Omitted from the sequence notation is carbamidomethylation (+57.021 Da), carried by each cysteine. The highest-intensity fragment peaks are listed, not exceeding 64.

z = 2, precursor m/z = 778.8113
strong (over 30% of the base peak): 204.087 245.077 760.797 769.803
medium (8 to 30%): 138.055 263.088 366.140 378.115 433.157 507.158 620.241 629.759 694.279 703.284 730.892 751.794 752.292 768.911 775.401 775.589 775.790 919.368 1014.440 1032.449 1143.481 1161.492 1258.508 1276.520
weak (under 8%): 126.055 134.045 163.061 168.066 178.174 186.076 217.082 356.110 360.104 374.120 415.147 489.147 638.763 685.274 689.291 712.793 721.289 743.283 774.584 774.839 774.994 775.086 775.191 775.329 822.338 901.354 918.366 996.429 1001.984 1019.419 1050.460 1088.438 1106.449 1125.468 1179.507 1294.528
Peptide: ESSESTNTTIEDED
ID confidence: 99%
Lower-ranked matches: none found
Molecular formula: C59H93N15O34
Intensity explained: 48%
Backbone bonds with an ion: 9 of 13
Observed mass: 1555.608 Da
Specificity: one end was not made by the enzyme
Residues the ladder does not order: E1-S2, S3-E4, S5-N7
Peak labels:
y1+ 134.045
b2+ 217.082
y2-H2O+ 245.077
y2+ 263.088
int. EDE-H2O 356.110
y3-H2O+ 360.104
int. EDE 374.120
y3+ 378.115
b4-H2O+ 415.147
b4+ 433.157
y4-H2O+ 489.147
y4+ 507.158
y5+ 620.241
y6-H2O+ 703.284
y6+ 721.289
parent-H2O++ 769.803
y7+ 822.338
y8-H2O+ 918.366
b9-H2O+ 919.368
y9-H2O+ 1019.419
b10-H2O+ 1032.449
b10+ 1050.460
y10-H2O+ 1106.449
b11-H2O+ 1161.492
b11+ 1179.507
b12-H2O+ 1276.520
b12+ 1294.528

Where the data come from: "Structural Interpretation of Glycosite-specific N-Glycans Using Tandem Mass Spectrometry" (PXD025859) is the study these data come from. Sample details: organism: Mus musculus; material: brain; treatment: sialidase. Peptides were generated by digestion with trypsin. Mass spectrometer Orbitrap Fusion Lumos, fragmentation HCD.